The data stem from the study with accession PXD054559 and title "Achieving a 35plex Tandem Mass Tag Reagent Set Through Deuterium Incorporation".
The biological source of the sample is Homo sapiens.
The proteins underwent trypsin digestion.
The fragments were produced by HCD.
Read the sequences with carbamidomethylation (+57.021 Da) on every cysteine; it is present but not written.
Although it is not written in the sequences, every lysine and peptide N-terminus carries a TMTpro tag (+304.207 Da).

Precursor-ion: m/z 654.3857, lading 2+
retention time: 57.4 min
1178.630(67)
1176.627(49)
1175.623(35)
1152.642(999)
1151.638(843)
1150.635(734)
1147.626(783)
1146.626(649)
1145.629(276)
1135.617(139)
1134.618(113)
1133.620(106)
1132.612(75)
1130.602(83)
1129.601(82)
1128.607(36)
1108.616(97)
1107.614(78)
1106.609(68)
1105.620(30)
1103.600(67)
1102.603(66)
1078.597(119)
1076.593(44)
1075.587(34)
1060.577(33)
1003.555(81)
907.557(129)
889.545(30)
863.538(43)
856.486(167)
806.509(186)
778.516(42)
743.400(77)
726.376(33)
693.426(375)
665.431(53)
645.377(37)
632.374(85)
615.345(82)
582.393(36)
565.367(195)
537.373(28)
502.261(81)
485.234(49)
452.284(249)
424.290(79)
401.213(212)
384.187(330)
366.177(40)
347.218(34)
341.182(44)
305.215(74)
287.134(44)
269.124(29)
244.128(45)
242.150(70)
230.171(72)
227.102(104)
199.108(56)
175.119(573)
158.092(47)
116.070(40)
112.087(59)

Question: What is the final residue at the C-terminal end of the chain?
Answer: Arginine, symbol R.

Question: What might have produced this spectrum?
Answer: FLQLTPER
Confidence: 99%

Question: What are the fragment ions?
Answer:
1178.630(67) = n/a
1176.627(49) = n/a
1175.623(35) = n/a
1152.642(999) = n/a
1151.638(843) = n/a
1150.635(734) = n/a
1147.626(783) = n/a
1146.626(649) = n/a
1145.629(276) = n/a
1135.617(139) = n/a
1134.618(113) = n/a
1133.620(106) = n/a
1132.612(75) = n/a
1130.602(83) = n/a
1129.601(82) = n/a
1128.607(36) = n/a
1108.616(97) = n/a
1107.614(78) = n/a
1106.609(68) = n/a
1105.620(30) = n/a
1103.600(67) = n/a
1102.603(66) = n/a
1078.597(119) = n/a
1076.593(44) = n/a
1075.587(34) = n/a
1060.577(33) = n/a
1003.555(81) = n/a
907.557(129) = b5
889.545(30) = b5-H2O
863.538(43) = n/a
856.486(167) = y7
806.509(186) = b4
778.516(42) = a4
743.400(77) = y6
726.376(33) = y6-NH3
693.426(375) = b3
665.431(53) = a3
645.377(37) = prec-H2O²⁺
632.374(85) = n/a
615.345(82) = y5
582.393(36) = n/a
565.367(195) = b2
537.373(28) = a2
502.261(81) = y4
485.234(49) = y4-NH3
452.284(249) = b1
424.290(79) = a1
401.213(212) = y3
384.187(330) = y3-NH3
366.177(40) = n/a
347.218(34) = n/a
341.182(44) = n/a
305.215(74) = tag ion
287.134(44) = y2-NH3
269.124(29) = n/a
244.128(45) = n/a
242.150(70) = n/a
230.171(72) = n/a
227.102(104) = n/a
199.108(56) = n/a
175.119(573) = y1
158.092(47) = y1-NH3
116.070(40) = n/a
112.087(59) = imm. R-NH3

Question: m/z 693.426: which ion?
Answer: Peak at m/z 693.426, assigned b3: the first 3 residues (FLQ), charge 1+.

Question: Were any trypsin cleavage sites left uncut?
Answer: Missed cleavages: none.